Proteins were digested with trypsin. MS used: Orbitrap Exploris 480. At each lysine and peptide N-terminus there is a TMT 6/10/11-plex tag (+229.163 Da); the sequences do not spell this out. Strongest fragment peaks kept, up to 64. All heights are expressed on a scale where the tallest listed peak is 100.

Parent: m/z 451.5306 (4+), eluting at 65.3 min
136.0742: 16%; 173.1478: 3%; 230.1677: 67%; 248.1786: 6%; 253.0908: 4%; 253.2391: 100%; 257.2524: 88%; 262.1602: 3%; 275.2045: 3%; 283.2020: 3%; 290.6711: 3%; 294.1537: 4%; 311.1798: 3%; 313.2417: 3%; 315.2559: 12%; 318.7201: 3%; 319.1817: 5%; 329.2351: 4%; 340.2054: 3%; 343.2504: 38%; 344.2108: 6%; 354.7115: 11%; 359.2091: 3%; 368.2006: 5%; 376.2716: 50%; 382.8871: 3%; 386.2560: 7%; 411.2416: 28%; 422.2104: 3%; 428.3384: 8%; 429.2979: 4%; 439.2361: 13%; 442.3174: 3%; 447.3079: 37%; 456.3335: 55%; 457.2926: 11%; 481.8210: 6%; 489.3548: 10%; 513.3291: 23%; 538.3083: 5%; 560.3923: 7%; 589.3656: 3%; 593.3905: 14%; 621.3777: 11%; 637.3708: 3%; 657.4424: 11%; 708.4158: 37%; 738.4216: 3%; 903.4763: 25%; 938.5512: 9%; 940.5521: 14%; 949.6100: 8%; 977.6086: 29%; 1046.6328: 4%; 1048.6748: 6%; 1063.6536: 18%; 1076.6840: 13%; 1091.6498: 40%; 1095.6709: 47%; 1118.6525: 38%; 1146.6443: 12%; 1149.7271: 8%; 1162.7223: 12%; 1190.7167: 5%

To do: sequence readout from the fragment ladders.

The neutral mass is 1802.093 Da for the 4+ precursor at m/z 451.5306.

Here is the y series, read from the C-terminus and starting from water plus a proton (19.018):
y1 376.2716: +357.2538 = K(+229.16)
y2 447.3079: +71.0363 = A
y3 560.3923: +113.0844 = L/I
y4 657.4424: +97.0501 = P
y? 1095.6709: +438.2285 = a gap that this step does not resolve
The gap from the last y ion to the whole peptide (MH+) is 707.43, which corresponds to a gap that this step does not resolve

The b ladder begins at 1.007 (a proton) and is read from the N-terminus:
b1 343.2504: +342.2431 = L/I with the terminal +229.16
b2 456.3335: +113.0831 = L/I
b3 593.3905: +137.0570 = H
b4 708.4158: +115.0253 = D
b? 1146.6443: +438.2285 = a gap that this step does not resolve

These steps get as far as LLHD<gap 438.2285>PLAK, leaving the gaps open. Leu and Ile weigh the same, so both are written L.

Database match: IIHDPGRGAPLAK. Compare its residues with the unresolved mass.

PGRGA accounts for the 438.2285 gap (calc. 438.234).
The peptide's calculated mass is 1802.093 Da.

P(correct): 0.99
Labelled peaks:
ion	m/z
cleaved tag	230.1677
PGR internal	311.1798
a1	315.2559
b1	343.2504
b4++	354.7115
b8+++	359.2091
PGRG internal	368.2006
y1	376.2716
b9+++	382.8871
a2	428.3384
y2-H2O	429.2979
PGRGA internal	439.2361
y2	447.3079
b2	456.3335
b8++	538.3083
y3	560.3923
b3	593.3905
y4	657.4424
b4	708.4158
y9	1095.6709
a9	1118.6525
b9	1146.6443